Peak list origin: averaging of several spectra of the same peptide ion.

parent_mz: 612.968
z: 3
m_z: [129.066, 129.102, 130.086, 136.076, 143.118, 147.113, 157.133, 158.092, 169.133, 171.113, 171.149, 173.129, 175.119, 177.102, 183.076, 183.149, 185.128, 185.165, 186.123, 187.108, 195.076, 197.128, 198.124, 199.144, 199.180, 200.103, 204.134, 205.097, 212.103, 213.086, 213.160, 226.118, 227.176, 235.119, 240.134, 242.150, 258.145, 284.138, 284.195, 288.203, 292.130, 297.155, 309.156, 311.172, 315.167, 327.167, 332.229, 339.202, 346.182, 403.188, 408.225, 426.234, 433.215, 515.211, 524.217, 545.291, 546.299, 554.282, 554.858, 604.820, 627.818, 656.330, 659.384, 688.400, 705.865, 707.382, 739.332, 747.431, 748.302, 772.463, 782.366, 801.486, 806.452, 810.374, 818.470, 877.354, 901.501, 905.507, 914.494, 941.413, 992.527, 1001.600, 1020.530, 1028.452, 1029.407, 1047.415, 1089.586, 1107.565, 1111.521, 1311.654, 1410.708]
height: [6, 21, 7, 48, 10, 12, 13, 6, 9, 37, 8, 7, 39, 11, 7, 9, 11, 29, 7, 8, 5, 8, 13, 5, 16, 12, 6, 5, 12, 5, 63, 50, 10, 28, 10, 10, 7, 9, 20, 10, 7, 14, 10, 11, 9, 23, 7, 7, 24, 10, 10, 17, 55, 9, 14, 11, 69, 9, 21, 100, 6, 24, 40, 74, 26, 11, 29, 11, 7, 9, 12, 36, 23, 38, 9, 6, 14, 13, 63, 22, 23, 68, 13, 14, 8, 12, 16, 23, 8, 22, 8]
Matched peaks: 175.119 (y1), 346.182 (y3), 433.215 (y4), 546.299 (y5), 659.384 (y6), 772.463 (y7), 1089.586 (y10), 545.291 (y10^2), 748.302 (b6), 877.354 (b7), 158.092 (y1-NH3), 1047.415 (b9-H2O), 524.217 (b9-H2O^2), 240.134 (internal LSG-H2O), 258.145 (internal LSG), 136.076 (Y immonium)
What it could be:
1. YC(cam)HSTVETSLLLSGNR (very high)
Explained intensity: 22% | Bond coverage: 8 of 15

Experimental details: Sample: Escherichia coli. Fragmentation mode: HCD.